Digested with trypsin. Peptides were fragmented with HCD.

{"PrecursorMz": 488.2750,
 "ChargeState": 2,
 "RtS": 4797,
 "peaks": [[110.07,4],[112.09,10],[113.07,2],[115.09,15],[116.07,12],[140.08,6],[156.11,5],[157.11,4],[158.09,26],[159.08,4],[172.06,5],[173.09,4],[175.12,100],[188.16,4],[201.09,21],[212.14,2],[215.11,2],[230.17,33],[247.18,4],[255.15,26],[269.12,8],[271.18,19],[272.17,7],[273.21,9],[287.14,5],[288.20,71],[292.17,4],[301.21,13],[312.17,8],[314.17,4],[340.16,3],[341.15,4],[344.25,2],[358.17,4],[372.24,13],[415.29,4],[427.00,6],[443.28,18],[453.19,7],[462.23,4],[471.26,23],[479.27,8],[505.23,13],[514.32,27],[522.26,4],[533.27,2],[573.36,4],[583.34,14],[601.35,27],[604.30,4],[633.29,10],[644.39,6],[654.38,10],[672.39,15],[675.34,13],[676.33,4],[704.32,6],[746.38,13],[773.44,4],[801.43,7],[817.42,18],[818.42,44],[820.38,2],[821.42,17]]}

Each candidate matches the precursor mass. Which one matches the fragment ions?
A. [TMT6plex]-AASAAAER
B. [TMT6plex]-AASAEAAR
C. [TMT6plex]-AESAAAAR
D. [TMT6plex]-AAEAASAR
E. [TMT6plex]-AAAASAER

Option: E; peptide: [TMT6plex]-AAAASAER. Ion matches (b and y): 8 for A, 6 for B, 4 for C, 6 for D and 12 for E.

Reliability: 0.99
Matched peaks: 112.09 (imm R-NH3) | 157.11 (y1-H2O) | 158.09 (y1-NH3) | 159.08 (int AS) | 173.09 (int AE-CO) | 175.12 (y1) | 201.09 (int AE) | 230.17 (cleaved tag) | 273.21 (a1) | 287.14 (y2-NH3) | 301.21 (b1) | 344.25 (a2) | 358.17 (y3-NH3) | 372.24 (b2) | 415.29 (a3) | 443.28 (b3) | 462.23 (y4) | 479.27 (p-H2O²⁺) | 514.32 (b4) | 533.27 (y5) | 573.36 (a5) | 583.34 (b5-H2O) | 601.35 (b5) | 604.30 (y6) | 644.39 (a6) | 654.38 (b6-H2O) | 672.39 (b6) | 675.34 (y7) | 773.44 (a7) | 801.43 (b7)